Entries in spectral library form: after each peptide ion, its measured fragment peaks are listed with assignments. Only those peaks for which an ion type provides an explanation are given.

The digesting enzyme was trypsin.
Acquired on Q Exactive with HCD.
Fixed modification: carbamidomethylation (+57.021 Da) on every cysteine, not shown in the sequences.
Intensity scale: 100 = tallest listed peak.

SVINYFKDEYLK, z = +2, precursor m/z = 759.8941
x = 120.081 | i = 13 | ion = immonium F
x = 129.102 | i = 38 | ion = y1-H2O
x = 130.086 | i = 27 | ion = y1-NH3
x = 136.076 | i = 29 | ion = immonium Y
x = 147.113 | i = 40 | ion = y1
x = 159.113 | i = 100 | ion = a2
x = 185.165 | i = 6 | ion = internal VI-CO
x = 187.107 | i = 67 | ion = b2
x = 200.139 | i = 5 | ion = internal IN-CO
x = 213.159 | i = 4 | ion = internal VI
x = 228.134 | i = 25 | ion = internal IN
x = 250.118 | i = 10 | ion = internal NY-CO
x = 260.196 | i = 14 | ion = y2
x = 276.170 | i = 5 | ion = internal FK
x = 278.113 | i = 7 | ion = internal NY
x = 282.181 | i = 4 | ion = b3-H2O
x = 300.191 | i = 10 | ion = b3
x = 391.197 | i = 9 | ion = internal INY
x = 408.139 | i = 8 | ion = internal DEY
x = 414.234 | i = 7 | ion = b4
x = 423.259 | i = 8 | ion = y3
x = 425.182 | i = 4 | ion = internal NYF
x = 536.237 | i = 4 | ion = internal KDEY
x = 552.302 | i = 9 | ion = y4
x = 553.275 | i = 5 | ion = y8++
x = 577.298 | i = 4 | ion = b5
x = 610.303 | i = 10 | ion = y9++
x = 649.318 | i = 8 | ion = y5-H2O
x = 666.844 | i = 12 | ion = y10++
x = 667.333 | i = 14 | ion = y5
x = 795.424 | i = 15 | ion = y6
x = 942.492 | i = 20 | ion = y7
x = 1096.529 | i = 6 | ion = b9
x = 1105.555 | i = 14 | ion = y8
x = 1202.571 | i = 6 | ion = y9-NH3
x = 1219.599 | i = 22 | ion = y9
x = 1315.662 | i = 4 | ion = y10-NH3
x = 1332.684 | i = 9 | ion = y10
P(correct): 0.99